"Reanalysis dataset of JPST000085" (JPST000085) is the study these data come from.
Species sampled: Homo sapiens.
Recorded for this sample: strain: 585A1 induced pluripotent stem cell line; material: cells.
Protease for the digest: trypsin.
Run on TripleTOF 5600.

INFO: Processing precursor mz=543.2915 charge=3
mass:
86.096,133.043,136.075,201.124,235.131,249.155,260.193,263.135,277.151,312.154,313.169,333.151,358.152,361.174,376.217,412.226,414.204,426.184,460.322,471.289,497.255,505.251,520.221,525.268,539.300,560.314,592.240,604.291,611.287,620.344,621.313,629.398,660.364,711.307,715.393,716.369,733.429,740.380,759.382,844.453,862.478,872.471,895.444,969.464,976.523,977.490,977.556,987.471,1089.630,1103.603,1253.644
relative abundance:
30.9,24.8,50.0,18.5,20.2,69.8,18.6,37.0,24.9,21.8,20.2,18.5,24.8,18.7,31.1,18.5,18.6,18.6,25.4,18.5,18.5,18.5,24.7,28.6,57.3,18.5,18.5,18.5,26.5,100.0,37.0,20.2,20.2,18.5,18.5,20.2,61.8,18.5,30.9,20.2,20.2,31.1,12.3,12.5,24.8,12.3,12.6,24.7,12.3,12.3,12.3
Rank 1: LYVYINELC(+57.02)TVLK
Estimated probability: 0.99
Molecular formula: C76H122N16O21S
Precursor error: -10.1 ppm
Matched intensity: 39%
Cleavages seen: 8 of 12
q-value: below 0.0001
Protein: Death domain-associated protein 6 (DAXX, Q9UER7)
Measured neutral mass: 1626.853 Da
Order not fixed by the main ion series: L1-Y2, Y4-I5, T10-V11, L12-K13
Peaks accounted for:
| m/z | ion |
|---|---|
| 620.344 | y5 |
| 249.155 | a2 |
| 733.429 | y6 |
| 136.075 | imm Y |
| 376.217 | b3 |
| 86.096 | imm L/I |
| 460.322 | y4 |
| 277.151 | b2 |
| 133.043 | imm C(cam) |
| 976.523 | y8 |
| 844.453 | y7-H2O |
| 862.478 | y7 |
| 260.193 | y2 |
| 895.444 | b7 |